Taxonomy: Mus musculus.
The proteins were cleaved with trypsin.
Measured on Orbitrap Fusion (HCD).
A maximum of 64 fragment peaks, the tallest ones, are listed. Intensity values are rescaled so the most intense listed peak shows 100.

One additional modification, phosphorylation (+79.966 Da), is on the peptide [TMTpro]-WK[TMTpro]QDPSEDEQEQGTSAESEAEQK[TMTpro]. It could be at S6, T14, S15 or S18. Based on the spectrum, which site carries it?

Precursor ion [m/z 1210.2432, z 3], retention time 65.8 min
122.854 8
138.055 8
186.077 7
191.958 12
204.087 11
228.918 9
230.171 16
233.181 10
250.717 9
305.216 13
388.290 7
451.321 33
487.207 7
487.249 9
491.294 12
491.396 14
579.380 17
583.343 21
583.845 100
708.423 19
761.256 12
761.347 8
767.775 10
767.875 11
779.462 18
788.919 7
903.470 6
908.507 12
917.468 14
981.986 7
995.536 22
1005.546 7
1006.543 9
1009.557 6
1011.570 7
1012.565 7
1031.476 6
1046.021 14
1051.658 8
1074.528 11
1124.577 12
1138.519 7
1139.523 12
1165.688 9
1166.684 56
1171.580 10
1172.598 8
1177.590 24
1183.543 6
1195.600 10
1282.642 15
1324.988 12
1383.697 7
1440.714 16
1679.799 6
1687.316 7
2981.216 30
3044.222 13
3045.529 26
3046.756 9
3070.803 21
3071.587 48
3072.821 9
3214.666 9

On the basis of y10 at 1383.697 and y11 at 1440.714, the site that fits is S6, not T14. Judged by y9 at 1282.642, y10 at 1383.697 and y11 at 1440.714, the fit is to S6 and not to S15. Judged by y6 at 995.536, y9 at 1282.642 and y11 at 1440.714, the fit is to S6 and not to S18. The modification lies on S6, hence [TMTpro]-WK[TMTpro]QDPS[Phospho]EDEQEQGTSAESEAEQK[TMTpro].

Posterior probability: 99%
Peak assignments: b4 2+ (583.85), b4 (1166.68), y1 (451.32), precursor-H3PO4 3+ (1177.59), y6 (995.54), y3 (708.42), y4 (779.46), y2 (579.38), y11 (1440.71), y9 (1282.64), b10-H3PO4 2+ (917.47), b12-H3PO4 2+ (1046.02), cleaved tag (305.22), y5 (908.51), b1 (491.29), y7 (1124.58), b13-H3PO4 2+ (1074.53), b3 (1051.66), b11-H3PO4 2+ (981.99), b8-H3PO4 2+ (788.92), y10 (1383.70), y13-H2O (1679.80)